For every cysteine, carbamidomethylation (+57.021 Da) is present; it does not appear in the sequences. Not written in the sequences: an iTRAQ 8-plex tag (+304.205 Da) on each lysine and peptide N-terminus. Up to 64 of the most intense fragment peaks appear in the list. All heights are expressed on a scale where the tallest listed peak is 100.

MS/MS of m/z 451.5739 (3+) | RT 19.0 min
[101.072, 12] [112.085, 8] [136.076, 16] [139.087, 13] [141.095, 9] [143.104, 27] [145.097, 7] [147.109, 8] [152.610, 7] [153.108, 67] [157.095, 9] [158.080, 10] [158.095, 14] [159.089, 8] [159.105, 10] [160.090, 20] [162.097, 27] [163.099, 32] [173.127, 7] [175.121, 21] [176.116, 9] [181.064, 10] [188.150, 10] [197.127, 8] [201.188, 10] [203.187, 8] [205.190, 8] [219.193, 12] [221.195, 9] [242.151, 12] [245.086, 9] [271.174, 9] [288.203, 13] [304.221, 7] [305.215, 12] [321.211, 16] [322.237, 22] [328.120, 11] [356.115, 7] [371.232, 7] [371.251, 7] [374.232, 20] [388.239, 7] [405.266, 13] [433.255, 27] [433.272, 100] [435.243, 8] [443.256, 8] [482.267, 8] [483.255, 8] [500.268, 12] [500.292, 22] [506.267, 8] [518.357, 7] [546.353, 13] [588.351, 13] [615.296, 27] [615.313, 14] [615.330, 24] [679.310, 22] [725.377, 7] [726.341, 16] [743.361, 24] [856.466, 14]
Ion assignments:
| m/z | ion |
|---|---|
| 175.121 | y1 +R |
| 288.203 | y2 +L |
| 435.243 | y3 +M[+15.9949] |
| 679.310 | y5 +DE |
| 433.272 | b1 +Q |
| 546.353 | b2 +L |
| 158.095 | y1-NH3 |
| 271.174 | y2-NH3 |
| 615.313 | y5-CH4SO |
| 518.357 | a2 |
| 101.072 | immonium Q |
| 305.215 | tag ion |
First choice: QLQDEM[+15.9949]LR
Certainty: 95%
Other possibilities: QLQEDM[+15.9949]LR (prob. 5%)
Another sequence also explains some of the peaks.
Precursor mass error: -5.5 ppm | Explained intensity: 25% | Bond coverage: 6 of 7 | Protein: Lamin A/C (LMNA, A0ABI7X951) | Protein positions: 182-189 | Species: Felis catus | Measured neutral mass: 1351.700 Da

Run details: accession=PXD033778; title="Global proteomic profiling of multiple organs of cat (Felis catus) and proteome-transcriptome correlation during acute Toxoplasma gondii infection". Sample organism: Felis catus. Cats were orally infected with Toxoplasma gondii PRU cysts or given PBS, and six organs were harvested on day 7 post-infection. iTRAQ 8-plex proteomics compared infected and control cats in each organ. Sample details: time: 7 days post-infection. The sample was digested using trypsin. Instrument: TripleTOF 5600.